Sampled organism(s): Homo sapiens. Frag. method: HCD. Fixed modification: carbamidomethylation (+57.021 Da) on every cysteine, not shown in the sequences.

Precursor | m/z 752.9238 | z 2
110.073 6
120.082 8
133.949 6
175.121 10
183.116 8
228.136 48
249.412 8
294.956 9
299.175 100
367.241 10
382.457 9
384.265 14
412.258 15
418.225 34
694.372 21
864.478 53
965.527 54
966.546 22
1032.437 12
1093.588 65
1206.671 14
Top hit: LNAIQTGLYIGWR
ID confidence: secure
Competing matches: none in contention
Mods: none
Formula: C70H109N19O18
Calculated monoisotopic mass: 1503.8198 Da
Error: +8.8 ppm
Share of listed intensity explained: 81%
Bond coverage: 8 of 12
Protein match: Protein FAM221B (FAM221B, A6H8Z2)
Precursor neutral mass: 1503.833 Da
Stretches of unproven order: L1-N2, G7-L8, Y9-I10, G11-W12
Fragment annotation:
175.121	y1
228.136	b2
299.175	b3
384.265	a4
412.258	b4
418.225	y3
694.372	y5
864.478	y7
965.527	y8
1093.588	y9
1206.671	y10